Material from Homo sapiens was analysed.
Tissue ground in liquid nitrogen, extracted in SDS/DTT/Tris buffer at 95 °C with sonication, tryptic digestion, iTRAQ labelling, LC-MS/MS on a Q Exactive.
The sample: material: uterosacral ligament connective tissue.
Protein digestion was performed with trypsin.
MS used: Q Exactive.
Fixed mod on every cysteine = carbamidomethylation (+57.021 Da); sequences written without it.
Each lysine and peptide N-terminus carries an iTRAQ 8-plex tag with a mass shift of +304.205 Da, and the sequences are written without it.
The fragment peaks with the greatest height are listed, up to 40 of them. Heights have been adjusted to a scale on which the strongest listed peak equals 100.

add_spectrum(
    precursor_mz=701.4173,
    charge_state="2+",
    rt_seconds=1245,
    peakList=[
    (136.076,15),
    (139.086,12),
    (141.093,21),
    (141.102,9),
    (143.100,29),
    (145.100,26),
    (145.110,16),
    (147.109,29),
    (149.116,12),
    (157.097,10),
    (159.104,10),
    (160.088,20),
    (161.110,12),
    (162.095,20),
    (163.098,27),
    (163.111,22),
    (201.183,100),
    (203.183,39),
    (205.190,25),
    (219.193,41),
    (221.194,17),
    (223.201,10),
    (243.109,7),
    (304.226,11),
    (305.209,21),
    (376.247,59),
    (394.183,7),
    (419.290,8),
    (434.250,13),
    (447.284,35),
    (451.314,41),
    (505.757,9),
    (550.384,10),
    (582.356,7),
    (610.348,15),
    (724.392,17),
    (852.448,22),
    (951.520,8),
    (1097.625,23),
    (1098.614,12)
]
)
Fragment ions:
451.314: y1+
550.384: y2+
376.247: b1+
447.284: b2+
610.348: b3+
724.392: b4+
852.448: b5+
951.520: b6+
419.290: a2+
582.356: a3+
136.076: imm Y
305.209: cleaved tag
Assignment: AAYNQVK (prob. 99%)
Elemental formula: C49[13C]14H104N16[15N]2O17; Calculated monoisotopic mass: 1400.8237 Da; Backbone bonds with an ion: 6 of 6; Protein: Cytochrome b-c1 complex subunit 2, mitochondrial (UQCRC2, P22695); Precursor neutral mass: 1400.820 Da